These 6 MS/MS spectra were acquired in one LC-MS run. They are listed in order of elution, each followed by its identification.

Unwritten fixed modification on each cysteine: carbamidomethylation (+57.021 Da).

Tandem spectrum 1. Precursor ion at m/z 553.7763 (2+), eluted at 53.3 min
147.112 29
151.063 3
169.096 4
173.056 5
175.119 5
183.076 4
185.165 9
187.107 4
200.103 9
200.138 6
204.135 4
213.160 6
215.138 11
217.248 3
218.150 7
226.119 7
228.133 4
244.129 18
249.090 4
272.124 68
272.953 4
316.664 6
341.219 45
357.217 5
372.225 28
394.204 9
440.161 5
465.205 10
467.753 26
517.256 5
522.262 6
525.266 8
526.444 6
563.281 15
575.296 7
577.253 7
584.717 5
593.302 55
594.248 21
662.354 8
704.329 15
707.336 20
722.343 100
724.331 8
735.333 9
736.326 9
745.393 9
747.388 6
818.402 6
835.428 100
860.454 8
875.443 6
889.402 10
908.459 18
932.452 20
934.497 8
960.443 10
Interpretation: GDVLDAQPAAK plus a sodium ion in place of a proton (+21.982 Da), site not determined
Confidence: 0.90
Peak annotations: {"722.34": "y7", "835.43": "y8", "272.12": "b3", "147.11": "y1", "467.75": "y9 2+", "244.13": "a3", "704.33": "y7-H2O", "960.44": "b10", "889.40": "b9", "185.17": "internal-VL-CO", "200.10": "internal-AQ", "934.50": "y9", "525.27": "y10 2+", "218.15": "y2", "226.12": "internal-QP", "213.16": "internal-VL", "818.40": "y8-NH3", "200.14": "y2-H2O", "173.06": "b2", "169.10": "internal-PA"}

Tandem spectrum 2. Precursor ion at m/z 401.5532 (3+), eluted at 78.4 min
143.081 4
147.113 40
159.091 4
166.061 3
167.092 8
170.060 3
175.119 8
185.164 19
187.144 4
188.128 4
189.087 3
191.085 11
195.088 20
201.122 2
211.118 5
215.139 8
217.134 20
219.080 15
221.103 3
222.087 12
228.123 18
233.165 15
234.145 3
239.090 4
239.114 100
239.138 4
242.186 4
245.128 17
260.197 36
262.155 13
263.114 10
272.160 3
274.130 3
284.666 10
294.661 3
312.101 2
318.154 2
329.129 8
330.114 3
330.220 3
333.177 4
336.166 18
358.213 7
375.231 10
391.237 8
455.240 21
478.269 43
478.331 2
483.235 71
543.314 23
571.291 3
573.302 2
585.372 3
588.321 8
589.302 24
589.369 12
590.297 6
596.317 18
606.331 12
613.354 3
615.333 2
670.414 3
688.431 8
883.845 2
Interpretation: THPFLQSMLK as its M+1 isotope
Confidence: 0.99
Peak annotations: {"239.11": "b2", "483.24": "b4", "478.27": "y4", "147.11": "y1", "260.20": "y2", "589.30": "y5-NH3", "455.24": "a4", "217.13": "internal-PF-CO", "336.17": "b3", "596.32": "b5", "245.13": "internal-PF", "219.08": "internal-SM", "606.33": "y5", "191.09": "internal-SM-CO", "391.24": "y3", "588.32": "y5-H2O", "358.21": "internal-PFL", "211.12": "a2", "242.19": "y2-H2O", "221.10": "b2-H2O", "294.66": "y5-H2O 2+", "318.15": "b3-H2O", "573.30": "internal-PFLQS"}

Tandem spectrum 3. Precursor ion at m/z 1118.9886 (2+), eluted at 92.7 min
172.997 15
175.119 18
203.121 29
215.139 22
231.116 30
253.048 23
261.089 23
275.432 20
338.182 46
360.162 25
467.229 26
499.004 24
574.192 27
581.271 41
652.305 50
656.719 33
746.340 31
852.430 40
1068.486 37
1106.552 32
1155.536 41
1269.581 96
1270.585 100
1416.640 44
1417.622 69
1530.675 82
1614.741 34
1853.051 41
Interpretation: VMEAQM(ox)NFNSSESLANEYR as its M+1 isotope
Confidence: 0.99
Peak annotations: {"1270.59": "y11 isotope", "1269.58": "y11", "1530.68": "y13", "652.31": "y5", "338.18": "y2", "1416.64": "y12", "1155.54": "y10", "581.27": "y4", "852.43": "y7", "1068.49": "y9", "231.12": "b2", "203.12": "a2", "467.23": "y3", "360.16": "b3", "261.09": "internal-ME", "175.12": "y1"}

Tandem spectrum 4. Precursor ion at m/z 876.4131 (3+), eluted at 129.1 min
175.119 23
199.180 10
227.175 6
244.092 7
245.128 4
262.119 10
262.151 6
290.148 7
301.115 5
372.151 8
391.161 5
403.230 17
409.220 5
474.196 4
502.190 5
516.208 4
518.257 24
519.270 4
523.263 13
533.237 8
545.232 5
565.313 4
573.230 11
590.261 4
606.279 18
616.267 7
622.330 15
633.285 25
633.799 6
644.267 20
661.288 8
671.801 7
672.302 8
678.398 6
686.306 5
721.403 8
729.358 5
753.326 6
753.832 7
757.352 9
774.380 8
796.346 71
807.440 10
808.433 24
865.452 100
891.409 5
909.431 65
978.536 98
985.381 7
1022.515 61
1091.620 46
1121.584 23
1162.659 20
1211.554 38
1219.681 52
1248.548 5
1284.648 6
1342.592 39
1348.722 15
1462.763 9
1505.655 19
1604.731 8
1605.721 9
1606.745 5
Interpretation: LLSNHLESSDDMYVIIYDDLDR as its M+1 isotope
Confidence: 0.99
Peak annotations: {"796.35": "y6", "909.43": "y7", "1022.52": "y8", "1342.59": "b12", "1211.55": "b11", "633.29": "y5", "518.26": "y4", "175.12": "y1", "1121.58": "y9", "1505.66": "b13", "606.28": "b11 2+", "403.23": "y3", "807.44": "b7", "199.18": "a2", "757.35": "y12-NH3 2+", "1605.72": "b14 isotope", "672.30": "b12 2+ isotope", "1604.73": "b14", "671.80": "b12 2+", "753.83": "b13 2+ isotope", "290.15": "y2", "227.18": "b2", "678.40": "b6", "753.33": "b13 2+", "1284.65": "y10", "565.31": "b5"}

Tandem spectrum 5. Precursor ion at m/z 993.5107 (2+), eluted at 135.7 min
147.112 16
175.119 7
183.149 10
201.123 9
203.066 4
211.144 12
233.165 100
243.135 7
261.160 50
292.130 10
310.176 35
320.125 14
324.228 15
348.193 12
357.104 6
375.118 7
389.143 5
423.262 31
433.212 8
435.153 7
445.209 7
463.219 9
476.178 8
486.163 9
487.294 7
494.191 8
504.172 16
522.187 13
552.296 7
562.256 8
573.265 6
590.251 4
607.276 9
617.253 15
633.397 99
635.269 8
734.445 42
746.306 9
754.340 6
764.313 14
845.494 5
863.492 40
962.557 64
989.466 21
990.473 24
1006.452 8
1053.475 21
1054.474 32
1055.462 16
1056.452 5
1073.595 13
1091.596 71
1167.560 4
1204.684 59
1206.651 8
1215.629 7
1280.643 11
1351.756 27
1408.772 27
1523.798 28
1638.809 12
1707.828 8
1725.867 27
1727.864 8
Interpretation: FLSDN(deam)GFLEVETPILYK
Confidence: 0.99
Peak annotations: {"233.17": "a2", "633.40": "y5", "1091.60": "y9", "962.56": "y8", "1204.68": "y10", "261.16": "b2", "734.45": "y6", "863.49": "y7", "310.18": "y2", "423.26": "y3", "1523.80": "y13", "1725.87": "y15", "1408.77": "y12", "1351.76": "y11", "147.11": "y1", "324.23": "internal-PIL", "617.25": "b6-H2O", "320.13": "internal-N(deam)GF", "1073.60": "y9-H2O", "1638.81": "y14", "348.19": "b3", "211.14": "internal-PI", "183.15": "internal-PI-CO", "607.28": "a6", "463.22": "b4", "201.12": "internal-LS", "1707.83": "y15-H2O", "1006.45": "b9-H2O", "635.27": "b6", "433.21": "internal-N(deam)GFL", "487.29": "internal-PILY", "243.14": "internal-LE", "375.12": "internal-SDN(deam)G", "435.15": "internal-DN(deam)GF", "445.21": "b4-H2O", "203.07": "internal-SD"}

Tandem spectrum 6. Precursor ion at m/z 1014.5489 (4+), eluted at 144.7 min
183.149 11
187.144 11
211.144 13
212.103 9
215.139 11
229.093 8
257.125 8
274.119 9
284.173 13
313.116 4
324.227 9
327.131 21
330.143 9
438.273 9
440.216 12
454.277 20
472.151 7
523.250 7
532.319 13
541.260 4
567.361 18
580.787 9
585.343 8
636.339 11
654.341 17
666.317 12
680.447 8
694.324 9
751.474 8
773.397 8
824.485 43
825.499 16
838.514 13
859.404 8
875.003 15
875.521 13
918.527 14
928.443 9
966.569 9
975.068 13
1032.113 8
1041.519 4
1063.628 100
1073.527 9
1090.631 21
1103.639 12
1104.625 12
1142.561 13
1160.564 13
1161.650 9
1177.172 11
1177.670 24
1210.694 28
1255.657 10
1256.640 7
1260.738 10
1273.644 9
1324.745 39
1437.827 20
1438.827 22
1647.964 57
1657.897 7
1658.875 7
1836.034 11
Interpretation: ITPNDLGGGTFSITNGGVFGSLLSTPILNFPQSAILGLHK as its M+1 isotope
Confidence: 0.90
Not ruled out: ITPNDLGGGTFSITN(deam)GGVFGSLLSTPILNFPQSAILGLHK, 0.05
Deamidation and a 13C precursor both add about 1 Da.
Peak annotations for the first candidate: {"1063.63": "y10", "1647.96": "y15", "824.49": "y15 2+", "1324.75": "y12", "1210.69": "y11", "1177.67": "y22 2+ isotope", "1438.83": "y28-H2O 2+", "327.13": "internal-PND", "1437.83": "y13", "454.28": "y4", "567.36": "y5", "654.34": "b6", "875.00": "y16 2+", "918.53": "y17 2+", "211.14": "internal-PI", "532.32": "y10 2+", "1142.56": "b12-H2O", "1160.56": "b12", "838.51": "y8", "975.07": "y18 2+", "284.17": "y2", "1103.64": "y21 2+", "440.22": "internal-PNDL", "1836.03": "y17", "183.15": "internal-PI-CO", "215.14": "b2", "1177.17": "y22 2+", "636.34": "b6-H2O", "187.14": "a2", "966.57": "y9", "212.10": "internal-PN", "324.23": "internal-PIL", "438.27": "internal-PILN", "1073.53": "b11", "330.14": "internal-TNGG", "1273.64": "b13", "585.34": "internal-PILNF", "229.09": "internal-NGG", "751.47": "y7", "680.45": "y6", "523.25": "b5-H2O", "541.26": "b5"}

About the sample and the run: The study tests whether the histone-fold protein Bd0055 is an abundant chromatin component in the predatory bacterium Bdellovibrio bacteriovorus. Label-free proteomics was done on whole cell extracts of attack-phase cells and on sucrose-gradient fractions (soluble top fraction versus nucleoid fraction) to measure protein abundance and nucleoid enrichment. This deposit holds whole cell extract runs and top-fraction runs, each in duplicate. Experimental condition: organism: Bdellovibrio bacteriovorus; material: cells; extract: whole cell extract; method: Q Exactive, HCD, 120 min gradient. Cleavage enzyme: trypsin. The data were collected using HCD fragmentation.